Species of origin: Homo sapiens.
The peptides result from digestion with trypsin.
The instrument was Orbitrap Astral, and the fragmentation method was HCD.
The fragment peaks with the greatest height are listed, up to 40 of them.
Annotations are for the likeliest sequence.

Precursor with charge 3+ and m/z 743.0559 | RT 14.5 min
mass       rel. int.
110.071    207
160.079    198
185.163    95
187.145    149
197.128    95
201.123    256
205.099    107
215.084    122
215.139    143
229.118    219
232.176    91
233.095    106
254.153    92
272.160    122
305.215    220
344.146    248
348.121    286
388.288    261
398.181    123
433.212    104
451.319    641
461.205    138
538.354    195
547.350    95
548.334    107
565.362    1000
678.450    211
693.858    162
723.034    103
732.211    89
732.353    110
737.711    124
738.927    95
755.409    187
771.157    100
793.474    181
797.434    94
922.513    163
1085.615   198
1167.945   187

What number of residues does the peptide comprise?
It contains 17 residues.

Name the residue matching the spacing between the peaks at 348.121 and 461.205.
Taking the difference yields 113.084, in agreement with leucine or isoleucine (L/I), residue mass 113.084.

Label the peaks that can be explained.
451.32	y1 +K(+304.21)
565.36	y2 +N
678.45	y3 +I
793.47	y4 +D
922.51	y5 +E
233.10	b2 +MT
348.12	b3 +D
461.21	b4 +I
547.35	y2-H2O
548.33	y2-NH3
215.08	b2-H2O
205.10	a2
433.21	a4
187.15	internal IT-CO
197.13	internal IT-H2O
201.12	internal DI-CO
215.14	internal IT
229.12	internal DI
272.16	internal GIT
344.15	internal VED
305.22	tag ion

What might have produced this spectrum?
MTDIMTEGITIVEDINK(+304.21)
Conf.: 99%
Could also be: none in contention

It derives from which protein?
Syntaxin-binding protein 1 (STXBP1, P61764), residues 47 to 63.

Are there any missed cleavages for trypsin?
None were missed.

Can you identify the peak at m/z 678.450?
That's y3 at m/z 678.450, in other words the last 3 residues (INK), charge 1+.